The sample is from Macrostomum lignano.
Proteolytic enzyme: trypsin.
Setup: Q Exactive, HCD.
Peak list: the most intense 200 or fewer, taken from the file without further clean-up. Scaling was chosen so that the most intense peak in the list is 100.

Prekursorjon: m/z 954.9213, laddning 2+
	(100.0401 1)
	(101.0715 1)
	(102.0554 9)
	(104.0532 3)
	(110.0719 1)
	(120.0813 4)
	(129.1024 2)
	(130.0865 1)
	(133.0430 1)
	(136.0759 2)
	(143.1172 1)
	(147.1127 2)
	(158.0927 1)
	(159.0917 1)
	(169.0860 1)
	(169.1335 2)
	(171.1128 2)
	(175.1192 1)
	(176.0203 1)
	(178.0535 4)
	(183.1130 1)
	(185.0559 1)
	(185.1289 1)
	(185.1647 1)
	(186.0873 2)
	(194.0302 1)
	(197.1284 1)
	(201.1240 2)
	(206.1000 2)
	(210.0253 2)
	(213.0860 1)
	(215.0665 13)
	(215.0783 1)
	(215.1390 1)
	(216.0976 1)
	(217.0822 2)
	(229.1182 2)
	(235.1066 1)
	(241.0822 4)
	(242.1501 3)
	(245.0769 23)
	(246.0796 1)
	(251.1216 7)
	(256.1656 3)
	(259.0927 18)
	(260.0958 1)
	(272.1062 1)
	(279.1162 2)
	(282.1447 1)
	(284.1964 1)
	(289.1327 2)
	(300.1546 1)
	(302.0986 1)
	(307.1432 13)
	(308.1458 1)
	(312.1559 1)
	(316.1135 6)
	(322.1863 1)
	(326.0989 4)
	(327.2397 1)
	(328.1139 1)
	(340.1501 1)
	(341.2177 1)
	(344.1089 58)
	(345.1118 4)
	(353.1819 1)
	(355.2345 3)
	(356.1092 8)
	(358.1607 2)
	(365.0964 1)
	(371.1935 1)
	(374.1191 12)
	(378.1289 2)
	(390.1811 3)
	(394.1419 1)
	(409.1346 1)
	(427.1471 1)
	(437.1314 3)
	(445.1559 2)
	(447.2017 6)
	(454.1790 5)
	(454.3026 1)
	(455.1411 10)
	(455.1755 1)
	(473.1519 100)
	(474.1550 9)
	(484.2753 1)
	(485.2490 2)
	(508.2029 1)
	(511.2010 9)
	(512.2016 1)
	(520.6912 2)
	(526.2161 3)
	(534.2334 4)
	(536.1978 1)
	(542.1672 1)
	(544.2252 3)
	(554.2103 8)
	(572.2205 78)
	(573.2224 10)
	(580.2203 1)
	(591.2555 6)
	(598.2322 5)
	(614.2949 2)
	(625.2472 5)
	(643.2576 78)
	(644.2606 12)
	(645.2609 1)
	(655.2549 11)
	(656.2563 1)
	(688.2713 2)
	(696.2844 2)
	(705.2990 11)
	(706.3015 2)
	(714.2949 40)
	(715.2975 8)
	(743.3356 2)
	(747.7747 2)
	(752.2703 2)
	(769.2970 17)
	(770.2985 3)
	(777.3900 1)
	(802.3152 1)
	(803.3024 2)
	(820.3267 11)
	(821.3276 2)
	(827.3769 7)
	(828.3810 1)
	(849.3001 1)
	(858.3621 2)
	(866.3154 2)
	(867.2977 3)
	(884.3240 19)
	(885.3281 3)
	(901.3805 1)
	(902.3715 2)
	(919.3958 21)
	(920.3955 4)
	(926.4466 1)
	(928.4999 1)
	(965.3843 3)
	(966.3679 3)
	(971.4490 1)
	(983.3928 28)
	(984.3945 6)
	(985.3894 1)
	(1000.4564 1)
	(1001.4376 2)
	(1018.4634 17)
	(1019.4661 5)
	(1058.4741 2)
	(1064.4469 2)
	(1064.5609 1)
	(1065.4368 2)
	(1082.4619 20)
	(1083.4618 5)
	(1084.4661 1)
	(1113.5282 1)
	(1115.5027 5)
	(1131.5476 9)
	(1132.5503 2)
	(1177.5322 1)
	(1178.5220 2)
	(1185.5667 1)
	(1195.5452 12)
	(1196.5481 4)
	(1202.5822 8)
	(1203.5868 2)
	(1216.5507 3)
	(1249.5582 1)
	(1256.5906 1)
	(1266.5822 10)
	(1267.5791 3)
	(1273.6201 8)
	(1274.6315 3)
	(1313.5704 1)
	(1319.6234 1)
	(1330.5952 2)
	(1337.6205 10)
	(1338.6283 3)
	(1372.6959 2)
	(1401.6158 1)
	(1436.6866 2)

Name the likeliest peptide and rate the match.
[+42.0106]-GDEEVAALVVDNGSGM[+15.9949]C[+57.0215]K
Est. probability: 99%

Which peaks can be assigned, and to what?
- 100.0401: b1
- 102.0554: E immonium
- 104.0532: M immonium
- 129.1024: y1-H2O
- 130.0865: y1-NH3
- 133.0430: C(cam) immonium
- 143.1172: internal VA-CO
- 147.1127: y1
- 171.1128: internal VA
- 185.1289: internal AL
- 201.1240: internal EV-CO
- 215.0665: b2
- 217.0822: internal DE-CO
- 229.1182: internal EV
- 241.0822: internal EE-H2O
- 242.1501: internal VAA
- 245.0769: internal DE
- 246.0796: internal DE 13C
- 256.1656: internal AAL
- 259.0927: internal EE
- 260.0958: internal EE 13C
- 282.1447: internal EVA-H2O
- 284.1964: internal ALV
- 289.1327: y2-H2O
- 300.1546: internal EVA
- 307.1432: y2
- 308.1458: y2 13C
- 316.1135: a3
- 326.0989: b3-H2O
- 340.1501: internal EEV-H2O
- 344.1089: b3
- 345.1118: b3 13C
- 355.2345: internal VAAL
- 356.1092: internal DEE-H2O
- 358.1607: internal EEV
- 365.0964: internal GM[+15.9949]C[+57.0215]
- 371.1935: internal EVAA
- 374.1191: internal DEE
- 390.1811: y3-CH4SO
- 445.1559: a4
- 447.2017: y4-CH4SO
- 454.1790: y3
- 455.1411: b4-H2O
- 473.1519: b4
- 474.1550: b4 13C
- 511.2010: y4
- 512.2016: y4 13C
- 534.2334: y5-CH4SO
- 544.2252: a5
- 554.2103: b5-H2O
- 572.2205: b5
- 573.2224: b5 13C
- 580.2203: y5-H2O
- 591.2555: y6-CH4SO
- 598.2322: y5
- 625.2472: b6-H2O
- 643.2576: b6
- 644.2606: b6 13C
- 645.2609: b6 13C2
- 655.2549: y6
- 656.2563: y6 13C
- 696.2844: b7-H2O
- 705.2990: y7-CH4SO
- 706.3015: y7-CH4SO 13C
- 714.2949: b7
- 715.2975: b7 13C
- 752.2703: y7-NH3
- 769.2970: y7
- 770.2985: y7 13C
- 820.3267: y8-CH4SO
- 821.3276: y8-CH4SO 13C
- 827.3769: b8
- 828.3810: b8 13C
- 866.3154: y8-H2O
- 867.2977: y8-NH3
- 884.3240: y8
- 885.3281: y8 13C
- 919.3958: y9-CH4SO
- 920.3955: y9-CH4SO 13C
- 926.4466: b9
- 965.3843: y9-H2O
- 966.3679: y9-NH3
- 983.3928: y9
- 984.3945: y9 13C
- 985.3894: y9 13C2
- 1018.4634: y10-CH4SO
- 1019.4661: y10-CH4SO 13C
- 1064.4469: y10-H2O
- 1065.4368: y10-NH3
- 1082.4619: y10
- 1083.4618: y10 13C
- 1084.4661: y10 13C2
- 1131.5476: y11-CH4SO
- 1132.5503: y11-CH4SO 13C
- 1177.5322: y11-H2O
- 1178.5220: y11-NH3
- 1195.5452: y11
- 1196.5481: y11 13C
- 1202.5822: y12-CH4SO
- 1203.5868: y12-CH4SO 13C
- 1249.5582: y12-NH3
- 1266.5822: y12
- 1267.5791: y12 13C
- 1273.6201: y13-CH4SO
- 1274.6315: y13-CH4SO 13C
- 1337.6205: y13
- 1338.6283: y13 13C
- 1372.6959: y14-CH4SO
- 1436.6866: y14
Likely interfering peptide: MFDDANTGSLDEEYFR, 2+, precursor 955.40. Ions: y1 175.1192, b2 279.1162, y2 322.1863, b3 394.1419, y3 485.2490, y4 614.2949, y5 743.3356, y6 858.3621, y7 971.4490, y8 1058.4741, y9 1115.5027, y10 1216.5507, y11 1330.5952